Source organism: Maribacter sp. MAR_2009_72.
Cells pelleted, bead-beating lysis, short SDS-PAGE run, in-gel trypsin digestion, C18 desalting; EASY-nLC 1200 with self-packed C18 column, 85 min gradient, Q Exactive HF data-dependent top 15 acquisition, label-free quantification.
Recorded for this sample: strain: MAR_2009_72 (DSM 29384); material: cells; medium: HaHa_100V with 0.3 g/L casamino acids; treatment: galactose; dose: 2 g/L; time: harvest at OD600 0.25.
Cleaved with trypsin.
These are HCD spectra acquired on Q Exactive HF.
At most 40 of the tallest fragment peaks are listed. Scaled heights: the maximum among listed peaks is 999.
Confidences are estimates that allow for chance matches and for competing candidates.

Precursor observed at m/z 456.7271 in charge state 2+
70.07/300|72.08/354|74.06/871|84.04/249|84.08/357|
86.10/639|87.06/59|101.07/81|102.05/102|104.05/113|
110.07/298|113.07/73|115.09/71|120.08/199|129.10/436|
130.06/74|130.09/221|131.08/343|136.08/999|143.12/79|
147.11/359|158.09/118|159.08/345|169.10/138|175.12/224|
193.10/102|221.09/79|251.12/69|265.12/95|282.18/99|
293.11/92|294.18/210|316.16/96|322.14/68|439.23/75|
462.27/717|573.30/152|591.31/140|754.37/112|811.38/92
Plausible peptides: {"TGYEPAFK": "very strong, 99%"}
Modifications: none
Elemental formula: C43H61N9O13
Intensity explained: 74%
Bonds covered: 6 of 7
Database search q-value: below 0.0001
Stretches of unproven order: P5-A6
Fragment annotation: 147.11 y1 +K; 294.18 y2 +F; 462.27 y4 +PA; 591.31 y5 +E; 754.37 y6 +Y; 811.38 y7 +G; 159.08 b2 +TG; 322.14 b3 +Y; 129.10 y1-H2O; 130.09 y1-NH3; 573.30 y5-H2O; 74.06 a1; 131.08 a2; 169.10 int PA; 193.10 int GY-CO; 221.09 int GY; 265.12 int YE-CO; 293.11 int YE; 316.16 int PAF; 70.07 imm. P; 84.04 imm. E-H2O; 84.08 imm. K-NH3; 102.05 imm. E; 120.08 imm. F; 136.08 imm. Y